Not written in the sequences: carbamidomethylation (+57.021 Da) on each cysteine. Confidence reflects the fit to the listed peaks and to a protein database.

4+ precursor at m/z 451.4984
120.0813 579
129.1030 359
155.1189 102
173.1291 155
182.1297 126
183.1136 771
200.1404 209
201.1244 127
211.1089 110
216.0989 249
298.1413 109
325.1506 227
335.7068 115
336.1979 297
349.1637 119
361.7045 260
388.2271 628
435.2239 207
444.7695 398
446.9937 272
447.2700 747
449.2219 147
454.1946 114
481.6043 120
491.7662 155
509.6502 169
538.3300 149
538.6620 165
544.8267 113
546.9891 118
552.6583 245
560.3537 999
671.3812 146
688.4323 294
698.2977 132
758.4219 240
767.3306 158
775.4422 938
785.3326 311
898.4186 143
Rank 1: QVDEKDSLISQLSRGK (very likely)
Elemental formula: C75H131N23O28; Measured neutral mass: 1801.964 Da; Stretches of unproven order: Q1-D6, S7-L8, S10-Q11, S13-K16
Fragment ions: y1-H2O = 129.1030 | int SL-CO = 173.1291 | int SL-H2O = 183.1136 | a2 = 200.1404 | int SL = 201.1244 | b2-NH3 = 211.1089 | int SQ = 216.0989 | b3-H2O = 325.1506 | y6-H2O²⁺ = 335.7068 | y6-NH3²⁺ = 336.1979 | b6-H2O²⁺ = 349.1637 | y7²⁺ = 388.2271 | y8²⁺ = 444.7695 | prec-H2O⁴⁺ = 446.9937 | y4 = 447.2700 | b8-H2O²⁺ = 449.2219 | b4-H2O = 454.1946 | y10²⁺ = 544.8267 | y5 = 560.3537 | y6-NH3 = 671.3812 | b6-NH3 = 698.2977 | y7-NH3 = 758.4219 | y7 = 775.4422 | b7-NH3 = 785.3326 | b8-NH3 = 898.4186

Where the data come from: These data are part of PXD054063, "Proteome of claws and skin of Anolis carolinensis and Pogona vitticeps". The study's record names Anolis carolinensis and Pogona vitticeps. Sample details: material: back skin. Proteins were subjected to digestion with trypsin. Mass spectrometer Orbitrap Exploris 480, fragmentation HCD.